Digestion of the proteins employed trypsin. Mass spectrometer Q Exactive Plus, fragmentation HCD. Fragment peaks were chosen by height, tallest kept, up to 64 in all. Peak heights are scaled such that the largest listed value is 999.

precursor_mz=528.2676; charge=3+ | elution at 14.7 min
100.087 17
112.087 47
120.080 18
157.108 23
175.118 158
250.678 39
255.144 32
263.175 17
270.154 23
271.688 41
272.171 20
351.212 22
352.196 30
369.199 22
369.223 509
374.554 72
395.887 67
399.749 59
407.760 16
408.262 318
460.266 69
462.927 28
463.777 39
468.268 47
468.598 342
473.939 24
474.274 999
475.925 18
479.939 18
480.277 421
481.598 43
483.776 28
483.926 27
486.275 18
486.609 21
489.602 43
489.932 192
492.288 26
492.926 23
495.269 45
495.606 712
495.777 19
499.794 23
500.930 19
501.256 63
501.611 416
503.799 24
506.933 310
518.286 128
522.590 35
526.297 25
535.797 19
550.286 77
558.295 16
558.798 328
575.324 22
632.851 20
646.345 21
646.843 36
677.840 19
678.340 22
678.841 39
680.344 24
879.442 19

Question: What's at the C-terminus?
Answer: Arginine, i.e. R.

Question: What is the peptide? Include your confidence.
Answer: [TMT6plex]-RRPGFM[Oxidation]GS[Phospho]PPR, 99%

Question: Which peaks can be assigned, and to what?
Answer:
- p-H3PO4+++, 495.606
- y3, 369.223
- b8-H3PO4++, 558.798
- p-CH4SO+++, 506.933
- y1, 175.118
- Imm-R-NH3, 112.087
- y5-H3PO4, 495.269
- b2++, 271.688
- p-NH3+++, 522.590
- y2-NH3, 255.144
- y3-NH3, 352.196
- y1-H2O, 157.108
- y3-H2O, 351.212
- y2, 272.171
- b6++, 495.777
- Imm-F, 120.080
- b2-NH3++, 263.175

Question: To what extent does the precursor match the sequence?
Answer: By calculation the m/z is 528.2674, which means an error of +0.5 ppm.